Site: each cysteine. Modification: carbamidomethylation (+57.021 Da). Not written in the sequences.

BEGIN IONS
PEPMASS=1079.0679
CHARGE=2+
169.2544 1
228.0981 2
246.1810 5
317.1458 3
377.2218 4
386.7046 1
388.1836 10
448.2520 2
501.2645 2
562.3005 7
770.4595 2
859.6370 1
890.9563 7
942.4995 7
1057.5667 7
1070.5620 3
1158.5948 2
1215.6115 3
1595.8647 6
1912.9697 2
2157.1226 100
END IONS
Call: (carb)-TTAAIIRGDGTGPELVNAMVK (highly likely)
Formula: C91H157N27O31S; Calculated mass: 2156.1260 Da; Precursor error: -2.2 ppm; Cleavages seen: 10 of 20; Protein: Putative isocitrate/isopropylmalate dehydrogenase (icd, A0A060HKT0); Residues: 5-25; Species: Nitrososphaera viennensis; Neutral mass: 2156.121 Da; Residues whose order the peaks leave open: T1-A3, I6-R7, G8-D9, G10-T11, G12-V16, V20-K21
Peaks accounted for:
mz,ion
2157.12,p
388.18,b4
890.96,b18^2
1057.57,y10
942.50,b9
562.30,y5
1595.86,b16
246.18,y2
377.22,y3
1070.56,p-NH3^2
317.15,b3
770.46,b7
228.10,b2-H2O
501.26,b5
448.25,y4

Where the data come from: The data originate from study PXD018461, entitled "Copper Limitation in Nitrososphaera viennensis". Species sampled: Nitrososphaera viennensis EN76. Sample conditions: strain: EN76; material: cells; treatment: copper limitation (TETA chelator); time: 13 days; extract: TRIzol protein extract. Enzyme: trypsin. Instrument = Q Exactive Plus. Fragment m/z values are singly charged equivalents where a charge could be assigned, and as recorded otherwise.